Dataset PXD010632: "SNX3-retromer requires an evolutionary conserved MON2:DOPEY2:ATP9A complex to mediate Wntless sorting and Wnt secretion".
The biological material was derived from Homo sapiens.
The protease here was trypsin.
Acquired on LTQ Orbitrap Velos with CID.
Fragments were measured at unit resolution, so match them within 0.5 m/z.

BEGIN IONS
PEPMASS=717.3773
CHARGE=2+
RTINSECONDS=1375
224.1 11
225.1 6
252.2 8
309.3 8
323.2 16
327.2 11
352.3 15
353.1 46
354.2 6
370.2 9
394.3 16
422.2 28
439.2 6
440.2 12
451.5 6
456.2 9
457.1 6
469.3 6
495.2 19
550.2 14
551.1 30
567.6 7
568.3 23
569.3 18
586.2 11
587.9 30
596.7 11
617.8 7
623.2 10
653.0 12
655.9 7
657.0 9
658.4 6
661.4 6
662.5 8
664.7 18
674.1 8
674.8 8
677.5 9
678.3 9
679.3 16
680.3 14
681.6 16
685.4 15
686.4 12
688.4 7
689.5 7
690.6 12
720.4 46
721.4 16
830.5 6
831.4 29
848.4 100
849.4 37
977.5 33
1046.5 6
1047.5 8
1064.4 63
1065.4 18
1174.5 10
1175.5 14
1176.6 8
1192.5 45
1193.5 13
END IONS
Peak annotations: 252.2 -> y_2, 323.2 -> y_3, 394.3 -> y_4, 495.2 -> y_5, 623.2 -> y_6, 720.4 -> y_7, 848.4 -> y_8, 977.5 -> y_9, 1064.4 -> y_10, 1192.5 -> y_11, 596.7 -> y_11++, 370.2 -> b_3, 586.2 -> b_5, 830.5 -> y_8-H2O, 831.4 -> y_8-NH3, 1046.5 -> y_10-H2O, 1047.5 -> y_10-NH3, 1174.5 -> y_11-H2O, 1175.5 -> y_11-NH3, 224.1 -> b_2-H2O, 353.1 -> b_3-NH3, 439.2 -> b_4-H2O, 440.2 -> b_4-NH3, 568.3 -> b_5-H2O, 354.2 -> b_3-NH3 isotope, 721.4 -> y_7 isotope, 849.4 -> y_8 isotope, 1065.4 -> y_10 isotope, 1176.6 -> y_11-NH3 isotope, 1193.5 -> y_11 isotope
Putative peptide: QLQSEQPQTAAAR[Label:13C(6)]
Confidence: 99%
Runners-up: nothing close
Modified residues: a heavy SILAC label on R13; Chemical formula: C52[13C]6H98N20O22; Intensity explained: 62%; Bond coverage: 10 of 12; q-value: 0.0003; Source protein: V-type proton ATPase subunit H (ATP6V1H, Q9UI12); Protein's organism: Homo sapiens; Precursor neutral mass: 1432.740 Da; Order not shown by the fragments: Q1-L2, A12-R13